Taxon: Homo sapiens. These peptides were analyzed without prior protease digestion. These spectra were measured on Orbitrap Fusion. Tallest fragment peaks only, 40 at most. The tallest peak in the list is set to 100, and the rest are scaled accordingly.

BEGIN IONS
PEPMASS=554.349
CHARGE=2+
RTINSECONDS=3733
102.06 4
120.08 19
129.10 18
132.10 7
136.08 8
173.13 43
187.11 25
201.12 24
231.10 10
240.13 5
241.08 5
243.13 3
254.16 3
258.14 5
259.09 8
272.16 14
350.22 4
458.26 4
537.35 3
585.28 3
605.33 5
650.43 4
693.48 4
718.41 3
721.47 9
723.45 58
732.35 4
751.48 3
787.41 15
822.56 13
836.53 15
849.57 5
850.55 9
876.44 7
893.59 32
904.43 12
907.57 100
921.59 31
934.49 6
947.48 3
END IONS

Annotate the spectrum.
187.11 y2+ +PA; 258.14 y3+ +A; 723.45 y7+; 836.53 y8+ +L; 907.57 y9+ +A; 201.12 b2+ +TV; 272.16 b3+ +A; 751.48 b7+; 850.55 b8+ +V; 921.59 b9+ +A; 240.13 y3-H2O+; 173.13 a2+; 822.56 a8+; 893.59 a9+; 254.16 internal PR; 537.35 internal PRLVA

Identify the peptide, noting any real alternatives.
TVALPRLVAPA - firm, 99%

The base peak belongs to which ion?
The ion at m/z 907.57 is y9+, corresponding to the last 9 residues (ALPRLVAPA), charge 1+.